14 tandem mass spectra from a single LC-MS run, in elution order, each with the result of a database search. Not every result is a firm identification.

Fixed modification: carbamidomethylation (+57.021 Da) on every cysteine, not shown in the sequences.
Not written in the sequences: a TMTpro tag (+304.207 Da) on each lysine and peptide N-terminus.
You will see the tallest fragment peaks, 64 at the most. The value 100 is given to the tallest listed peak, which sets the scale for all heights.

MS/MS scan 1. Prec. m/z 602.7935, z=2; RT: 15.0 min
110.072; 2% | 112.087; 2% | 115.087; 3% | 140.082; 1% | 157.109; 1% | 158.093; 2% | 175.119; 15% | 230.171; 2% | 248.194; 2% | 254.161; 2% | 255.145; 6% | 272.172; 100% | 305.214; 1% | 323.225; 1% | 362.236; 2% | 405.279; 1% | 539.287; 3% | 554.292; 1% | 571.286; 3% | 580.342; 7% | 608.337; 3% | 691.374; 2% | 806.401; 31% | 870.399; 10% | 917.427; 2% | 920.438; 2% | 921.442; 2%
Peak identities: none made
Peptide: none found

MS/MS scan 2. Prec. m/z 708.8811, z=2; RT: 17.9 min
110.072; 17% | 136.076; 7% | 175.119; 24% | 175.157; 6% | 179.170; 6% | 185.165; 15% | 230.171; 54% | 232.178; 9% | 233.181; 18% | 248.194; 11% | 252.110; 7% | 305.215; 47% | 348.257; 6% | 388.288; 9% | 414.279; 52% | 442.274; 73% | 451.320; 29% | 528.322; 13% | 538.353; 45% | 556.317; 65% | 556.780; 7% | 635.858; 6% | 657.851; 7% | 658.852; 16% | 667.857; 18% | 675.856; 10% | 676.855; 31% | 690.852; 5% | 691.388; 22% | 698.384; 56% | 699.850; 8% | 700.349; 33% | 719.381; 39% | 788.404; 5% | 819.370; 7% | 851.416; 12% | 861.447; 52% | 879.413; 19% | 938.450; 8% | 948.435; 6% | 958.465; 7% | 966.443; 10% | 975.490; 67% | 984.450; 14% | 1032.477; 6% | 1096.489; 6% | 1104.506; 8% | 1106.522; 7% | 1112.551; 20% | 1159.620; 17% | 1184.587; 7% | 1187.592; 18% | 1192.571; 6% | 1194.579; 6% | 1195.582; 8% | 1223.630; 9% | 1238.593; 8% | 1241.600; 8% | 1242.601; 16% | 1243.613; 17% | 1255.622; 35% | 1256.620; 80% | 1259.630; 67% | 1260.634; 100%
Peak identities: none made
Peptide: no confident match

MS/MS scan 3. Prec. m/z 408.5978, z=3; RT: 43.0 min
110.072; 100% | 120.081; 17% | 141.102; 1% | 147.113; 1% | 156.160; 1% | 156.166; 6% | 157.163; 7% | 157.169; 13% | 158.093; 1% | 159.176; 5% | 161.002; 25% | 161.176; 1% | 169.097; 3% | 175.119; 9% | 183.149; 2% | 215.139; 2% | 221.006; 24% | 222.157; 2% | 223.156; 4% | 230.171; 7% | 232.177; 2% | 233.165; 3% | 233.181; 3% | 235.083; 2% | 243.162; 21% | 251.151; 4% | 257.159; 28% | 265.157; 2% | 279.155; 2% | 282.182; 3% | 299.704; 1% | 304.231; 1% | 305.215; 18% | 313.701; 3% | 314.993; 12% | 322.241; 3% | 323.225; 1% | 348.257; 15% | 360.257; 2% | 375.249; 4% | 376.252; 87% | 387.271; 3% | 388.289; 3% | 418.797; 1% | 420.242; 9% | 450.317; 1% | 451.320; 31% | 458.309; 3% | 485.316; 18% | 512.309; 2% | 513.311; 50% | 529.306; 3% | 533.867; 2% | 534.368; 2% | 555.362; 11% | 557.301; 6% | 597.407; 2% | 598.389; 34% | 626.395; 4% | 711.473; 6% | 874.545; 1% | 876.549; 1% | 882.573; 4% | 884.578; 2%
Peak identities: none made
Peptide: unidentified

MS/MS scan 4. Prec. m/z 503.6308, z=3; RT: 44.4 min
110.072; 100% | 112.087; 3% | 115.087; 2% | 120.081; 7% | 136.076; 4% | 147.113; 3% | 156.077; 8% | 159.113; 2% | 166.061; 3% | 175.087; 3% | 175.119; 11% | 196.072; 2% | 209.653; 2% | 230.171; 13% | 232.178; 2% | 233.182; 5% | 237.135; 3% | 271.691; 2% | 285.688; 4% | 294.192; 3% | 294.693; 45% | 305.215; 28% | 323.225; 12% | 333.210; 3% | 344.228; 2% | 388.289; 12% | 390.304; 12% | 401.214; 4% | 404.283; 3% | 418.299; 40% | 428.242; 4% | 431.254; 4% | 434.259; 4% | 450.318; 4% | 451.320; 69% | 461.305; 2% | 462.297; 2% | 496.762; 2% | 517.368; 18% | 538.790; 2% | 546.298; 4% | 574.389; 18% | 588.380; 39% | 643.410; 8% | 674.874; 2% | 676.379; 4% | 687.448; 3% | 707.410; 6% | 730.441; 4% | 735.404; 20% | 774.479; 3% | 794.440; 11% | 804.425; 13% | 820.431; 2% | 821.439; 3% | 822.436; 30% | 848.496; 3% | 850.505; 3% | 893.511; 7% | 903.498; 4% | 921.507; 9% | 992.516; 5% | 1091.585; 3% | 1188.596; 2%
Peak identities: 451.320 (y1 +K), 588.380 (y2 +H), 294.693 (y2²⁺), 687.448 (y3 +V), 344.228 (y3²⁺), 1091.585 (y7), 546.298 (y7²⁺), 418.299 (b1 +L), 822.436 (b5), 921.507 (b6 +V), 804.425 (b5-H2O), 903.498 (b6-H2O), 390.304 (a1), 794.440 (a5), 893.511 (a6), 237.135 (internal VH), 110.072 (Imm-H), 305.215 (cleaved tag)
Peptide: LESMGVHK, very low / IVMGDTHK, very low
More than one peptide fits the precursor and some of the fragments.

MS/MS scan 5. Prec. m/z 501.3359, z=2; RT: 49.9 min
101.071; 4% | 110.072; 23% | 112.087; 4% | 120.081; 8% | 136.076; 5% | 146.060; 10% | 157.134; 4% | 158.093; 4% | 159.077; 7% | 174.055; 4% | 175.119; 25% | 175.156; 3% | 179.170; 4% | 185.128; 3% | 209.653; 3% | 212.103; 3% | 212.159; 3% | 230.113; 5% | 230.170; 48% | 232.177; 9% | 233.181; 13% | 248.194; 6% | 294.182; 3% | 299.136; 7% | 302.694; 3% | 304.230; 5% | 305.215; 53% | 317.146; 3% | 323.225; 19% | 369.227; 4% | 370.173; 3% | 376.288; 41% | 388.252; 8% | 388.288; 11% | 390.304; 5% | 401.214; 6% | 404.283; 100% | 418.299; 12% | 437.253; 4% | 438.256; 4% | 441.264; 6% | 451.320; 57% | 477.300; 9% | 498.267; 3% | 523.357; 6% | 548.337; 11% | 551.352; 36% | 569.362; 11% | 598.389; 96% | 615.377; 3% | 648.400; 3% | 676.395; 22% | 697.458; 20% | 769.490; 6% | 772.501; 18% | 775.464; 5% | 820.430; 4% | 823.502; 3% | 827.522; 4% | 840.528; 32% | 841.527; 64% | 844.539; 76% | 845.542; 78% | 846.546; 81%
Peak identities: none made
Peptide: none found

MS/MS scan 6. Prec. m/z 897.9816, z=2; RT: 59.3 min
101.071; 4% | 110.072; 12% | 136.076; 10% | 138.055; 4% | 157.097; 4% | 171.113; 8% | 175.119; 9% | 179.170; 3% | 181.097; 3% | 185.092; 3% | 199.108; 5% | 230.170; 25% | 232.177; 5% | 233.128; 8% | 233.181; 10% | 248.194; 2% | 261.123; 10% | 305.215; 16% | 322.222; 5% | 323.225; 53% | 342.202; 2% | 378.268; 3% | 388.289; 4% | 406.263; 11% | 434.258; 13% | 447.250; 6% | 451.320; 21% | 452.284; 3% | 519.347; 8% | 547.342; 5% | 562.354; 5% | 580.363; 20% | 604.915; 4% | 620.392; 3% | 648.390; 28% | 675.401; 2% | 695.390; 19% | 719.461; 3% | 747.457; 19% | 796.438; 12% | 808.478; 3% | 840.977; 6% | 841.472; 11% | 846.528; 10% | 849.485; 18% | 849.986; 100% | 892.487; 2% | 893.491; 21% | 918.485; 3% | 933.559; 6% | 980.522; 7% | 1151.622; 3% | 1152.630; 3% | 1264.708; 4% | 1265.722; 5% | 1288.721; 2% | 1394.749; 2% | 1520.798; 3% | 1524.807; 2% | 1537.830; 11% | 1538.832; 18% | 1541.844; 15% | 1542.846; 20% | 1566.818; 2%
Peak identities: none made
Peptide: none found

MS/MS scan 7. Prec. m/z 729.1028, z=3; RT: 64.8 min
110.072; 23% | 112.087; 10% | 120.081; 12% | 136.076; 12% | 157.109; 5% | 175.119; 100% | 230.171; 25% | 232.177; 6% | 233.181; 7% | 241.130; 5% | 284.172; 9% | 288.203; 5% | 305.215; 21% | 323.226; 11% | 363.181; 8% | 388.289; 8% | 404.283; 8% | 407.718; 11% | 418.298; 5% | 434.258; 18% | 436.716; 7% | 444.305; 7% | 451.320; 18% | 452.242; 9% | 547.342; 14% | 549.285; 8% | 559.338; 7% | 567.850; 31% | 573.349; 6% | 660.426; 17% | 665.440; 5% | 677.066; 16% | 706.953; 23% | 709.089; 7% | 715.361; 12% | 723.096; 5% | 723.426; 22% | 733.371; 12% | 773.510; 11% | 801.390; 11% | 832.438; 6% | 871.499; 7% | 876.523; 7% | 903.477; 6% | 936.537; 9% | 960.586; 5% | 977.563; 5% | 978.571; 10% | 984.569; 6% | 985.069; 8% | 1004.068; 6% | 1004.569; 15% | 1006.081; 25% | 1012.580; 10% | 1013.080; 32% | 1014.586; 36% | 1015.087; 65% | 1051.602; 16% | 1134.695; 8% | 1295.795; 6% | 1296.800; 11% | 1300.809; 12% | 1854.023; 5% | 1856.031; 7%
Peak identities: 175.119 (y1 +R), 444.305 (y3 +IR), 573.349 (y4 +E), 1134.695 (y6 +KE), 567.850 (y6²⁺), 876.523 (y11²⁺), 434.258 (b1 +E), 547.342 (b2 +L), 660.426 (b3 +I), 773.510 (b4 +L), 1051.602 (b6 +YD), 871.499 (b9²⁺ +KEE), 157.109 (y1-H2O), 559.338 (y6-NH3²⁺), 723.096 (precursor-H2O³⁺), 723.426 (precursor-NH3³⁺), 112.087 (Imm-R-NH3), 136.076 (Imm-Y), 305.215 (cleaved tag)
Peptide: ELILYDKEEIRR, low / ELILYDKEELRR, low
I/L variants: identical fragment masses.

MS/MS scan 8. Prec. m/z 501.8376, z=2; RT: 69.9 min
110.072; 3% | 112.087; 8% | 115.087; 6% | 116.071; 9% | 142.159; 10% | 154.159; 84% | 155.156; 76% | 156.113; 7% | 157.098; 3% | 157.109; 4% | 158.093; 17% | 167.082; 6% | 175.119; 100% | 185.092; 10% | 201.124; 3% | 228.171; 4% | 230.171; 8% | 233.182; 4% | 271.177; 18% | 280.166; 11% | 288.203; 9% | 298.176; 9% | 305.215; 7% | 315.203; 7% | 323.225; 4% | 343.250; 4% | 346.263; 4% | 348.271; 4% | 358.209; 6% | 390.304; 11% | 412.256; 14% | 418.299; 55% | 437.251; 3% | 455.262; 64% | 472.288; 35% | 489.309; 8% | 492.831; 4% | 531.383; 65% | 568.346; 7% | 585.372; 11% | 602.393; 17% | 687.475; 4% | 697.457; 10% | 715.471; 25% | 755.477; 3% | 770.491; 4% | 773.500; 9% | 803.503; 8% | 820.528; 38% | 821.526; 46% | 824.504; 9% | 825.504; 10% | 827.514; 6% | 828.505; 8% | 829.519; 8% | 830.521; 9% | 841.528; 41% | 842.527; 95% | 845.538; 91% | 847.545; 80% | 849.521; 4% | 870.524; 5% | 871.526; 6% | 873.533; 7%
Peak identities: none made
Peptide: unidentified

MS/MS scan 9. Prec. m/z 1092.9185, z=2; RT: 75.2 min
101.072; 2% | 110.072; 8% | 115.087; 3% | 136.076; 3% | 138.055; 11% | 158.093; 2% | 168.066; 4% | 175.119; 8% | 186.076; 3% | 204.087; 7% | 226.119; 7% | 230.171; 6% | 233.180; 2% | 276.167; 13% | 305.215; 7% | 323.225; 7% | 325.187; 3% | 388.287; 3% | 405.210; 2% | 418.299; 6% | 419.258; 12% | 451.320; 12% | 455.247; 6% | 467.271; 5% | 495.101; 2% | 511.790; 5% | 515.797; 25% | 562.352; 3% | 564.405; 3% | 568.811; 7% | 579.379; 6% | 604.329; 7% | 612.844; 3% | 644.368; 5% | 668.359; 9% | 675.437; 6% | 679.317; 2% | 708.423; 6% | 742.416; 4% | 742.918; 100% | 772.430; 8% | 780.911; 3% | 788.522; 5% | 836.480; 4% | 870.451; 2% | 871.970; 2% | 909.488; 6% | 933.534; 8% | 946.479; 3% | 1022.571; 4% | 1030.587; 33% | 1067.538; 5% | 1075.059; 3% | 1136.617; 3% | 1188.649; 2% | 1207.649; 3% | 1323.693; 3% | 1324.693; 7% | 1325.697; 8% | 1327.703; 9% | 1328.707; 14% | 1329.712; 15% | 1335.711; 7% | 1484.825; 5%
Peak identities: none made
Peptide: unknown

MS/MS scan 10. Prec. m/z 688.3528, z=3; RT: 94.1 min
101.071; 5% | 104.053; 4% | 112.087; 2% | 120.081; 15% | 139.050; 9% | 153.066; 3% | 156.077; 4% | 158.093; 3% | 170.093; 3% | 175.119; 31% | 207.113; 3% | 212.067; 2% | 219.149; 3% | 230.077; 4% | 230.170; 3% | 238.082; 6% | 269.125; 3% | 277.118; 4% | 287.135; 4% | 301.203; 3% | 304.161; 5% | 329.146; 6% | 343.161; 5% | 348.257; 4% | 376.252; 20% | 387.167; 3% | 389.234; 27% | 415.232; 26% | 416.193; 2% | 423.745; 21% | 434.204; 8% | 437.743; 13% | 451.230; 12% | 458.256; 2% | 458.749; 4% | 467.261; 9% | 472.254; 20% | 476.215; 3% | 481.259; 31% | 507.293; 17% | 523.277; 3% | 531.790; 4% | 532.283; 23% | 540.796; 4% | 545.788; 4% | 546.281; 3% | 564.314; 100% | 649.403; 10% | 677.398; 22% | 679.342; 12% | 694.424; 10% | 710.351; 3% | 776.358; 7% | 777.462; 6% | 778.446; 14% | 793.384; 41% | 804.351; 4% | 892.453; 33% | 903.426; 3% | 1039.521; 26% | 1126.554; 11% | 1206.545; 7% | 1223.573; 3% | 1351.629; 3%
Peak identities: none made
Peptide: no peptide assigned

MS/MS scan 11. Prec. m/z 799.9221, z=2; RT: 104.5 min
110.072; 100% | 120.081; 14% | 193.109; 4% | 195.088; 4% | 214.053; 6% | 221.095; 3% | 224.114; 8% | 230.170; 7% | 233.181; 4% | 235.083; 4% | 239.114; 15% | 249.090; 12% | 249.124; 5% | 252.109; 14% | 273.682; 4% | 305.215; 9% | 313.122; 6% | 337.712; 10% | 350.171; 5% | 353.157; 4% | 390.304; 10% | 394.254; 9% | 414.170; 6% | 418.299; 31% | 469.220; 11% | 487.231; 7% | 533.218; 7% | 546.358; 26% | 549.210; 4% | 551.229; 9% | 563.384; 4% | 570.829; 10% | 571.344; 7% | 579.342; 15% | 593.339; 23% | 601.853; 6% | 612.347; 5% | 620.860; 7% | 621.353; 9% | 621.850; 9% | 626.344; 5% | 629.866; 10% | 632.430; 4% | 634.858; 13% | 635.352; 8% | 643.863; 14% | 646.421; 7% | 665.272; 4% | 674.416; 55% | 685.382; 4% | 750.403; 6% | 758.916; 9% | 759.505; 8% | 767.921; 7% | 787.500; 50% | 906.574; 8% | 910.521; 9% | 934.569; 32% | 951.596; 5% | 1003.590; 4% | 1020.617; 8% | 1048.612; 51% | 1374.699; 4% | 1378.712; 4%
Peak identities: none made
Peptide: no peptide assigned

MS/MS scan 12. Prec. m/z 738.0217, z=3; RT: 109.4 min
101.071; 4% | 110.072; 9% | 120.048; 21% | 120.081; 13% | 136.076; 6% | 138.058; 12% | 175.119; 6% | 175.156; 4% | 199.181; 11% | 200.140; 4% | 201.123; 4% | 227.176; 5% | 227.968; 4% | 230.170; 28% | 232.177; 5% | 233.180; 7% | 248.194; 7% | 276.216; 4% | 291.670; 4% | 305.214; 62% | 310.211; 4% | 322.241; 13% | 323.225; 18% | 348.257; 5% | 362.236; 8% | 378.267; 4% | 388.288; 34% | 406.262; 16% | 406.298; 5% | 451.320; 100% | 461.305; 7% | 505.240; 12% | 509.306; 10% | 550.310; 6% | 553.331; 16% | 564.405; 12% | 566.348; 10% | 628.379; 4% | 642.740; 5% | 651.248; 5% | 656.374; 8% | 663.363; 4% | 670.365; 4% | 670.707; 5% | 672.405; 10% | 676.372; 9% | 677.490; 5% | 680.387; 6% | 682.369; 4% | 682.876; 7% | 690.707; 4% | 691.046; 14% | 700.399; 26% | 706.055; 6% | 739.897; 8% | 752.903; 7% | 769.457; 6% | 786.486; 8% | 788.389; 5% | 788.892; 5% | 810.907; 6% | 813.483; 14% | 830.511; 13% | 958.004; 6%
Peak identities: none made
Peptide: no reliable match

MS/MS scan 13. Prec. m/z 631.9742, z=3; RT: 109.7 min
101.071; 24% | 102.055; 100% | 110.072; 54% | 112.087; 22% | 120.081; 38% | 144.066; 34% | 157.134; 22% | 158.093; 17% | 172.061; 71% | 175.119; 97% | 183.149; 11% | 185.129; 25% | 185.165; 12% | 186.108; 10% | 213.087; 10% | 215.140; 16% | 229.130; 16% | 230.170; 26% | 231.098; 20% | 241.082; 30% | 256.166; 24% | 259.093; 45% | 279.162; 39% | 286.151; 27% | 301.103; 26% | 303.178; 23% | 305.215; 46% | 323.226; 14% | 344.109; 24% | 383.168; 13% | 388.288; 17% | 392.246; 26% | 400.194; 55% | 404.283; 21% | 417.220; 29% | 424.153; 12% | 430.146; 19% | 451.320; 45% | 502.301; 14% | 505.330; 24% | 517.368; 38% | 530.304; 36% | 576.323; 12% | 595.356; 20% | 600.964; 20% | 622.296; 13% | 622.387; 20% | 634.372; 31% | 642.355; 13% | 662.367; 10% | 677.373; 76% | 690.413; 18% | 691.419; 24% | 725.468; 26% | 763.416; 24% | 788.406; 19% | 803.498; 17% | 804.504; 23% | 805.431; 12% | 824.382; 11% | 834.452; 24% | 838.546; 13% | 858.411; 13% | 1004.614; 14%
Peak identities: none made
Peptide: not identified

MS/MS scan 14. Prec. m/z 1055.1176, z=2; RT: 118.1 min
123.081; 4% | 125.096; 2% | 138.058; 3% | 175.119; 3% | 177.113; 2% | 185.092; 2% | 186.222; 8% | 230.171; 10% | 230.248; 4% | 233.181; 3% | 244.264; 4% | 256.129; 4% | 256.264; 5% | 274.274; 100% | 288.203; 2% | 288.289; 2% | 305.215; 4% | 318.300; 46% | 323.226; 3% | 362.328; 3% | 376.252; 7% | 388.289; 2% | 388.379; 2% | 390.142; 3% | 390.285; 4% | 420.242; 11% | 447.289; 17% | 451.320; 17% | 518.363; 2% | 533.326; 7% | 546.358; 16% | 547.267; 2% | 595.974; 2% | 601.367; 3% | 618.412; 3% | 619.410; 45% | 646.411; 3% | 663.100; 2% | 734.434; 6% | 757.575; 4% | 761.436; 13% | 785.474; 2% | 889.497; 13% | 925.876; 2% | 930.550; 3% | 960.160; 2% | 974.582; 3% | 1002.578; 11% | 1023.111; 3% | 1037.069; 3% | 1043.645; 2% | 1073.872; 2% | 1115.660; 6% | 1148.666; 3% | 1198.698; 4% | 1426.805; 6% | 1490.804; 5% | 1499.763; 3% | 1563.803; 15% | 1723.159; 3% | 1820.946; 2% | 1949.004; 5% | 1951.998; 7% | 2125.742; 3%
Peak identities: 451.320 (y1 +K), 619.410 (y3 +PA), 734.434 (y4 +D), 420.242 (b1 +D), 533.326 (b2 +L), 646.411 (b3 +L), 761.436 (b4 +D), 889.497 (b5 +Q), 1002.578 (b6 +I), 1115.660 (b7 +L), 1490.804 (b10 +M(ox)LD), 1043.645 (y7-CH4SO), 1198.698 (b8-CH4SO), 1426.805 (b10-CH4SO), 618.412 (a3), 974.582 (a6), 1023.111 (precursor-CH4SO²⁺), 305.215 (cleaved tag)
Peptide: DLLDQILM(ox)LDPAK, fairly high

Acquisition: Sample conditions: organism: Homo sapiens; influenza A virus; strain: A549; material: cells; fraction: F13. Protease for the digest: trypsin. Ion dissociation was performed by HCD.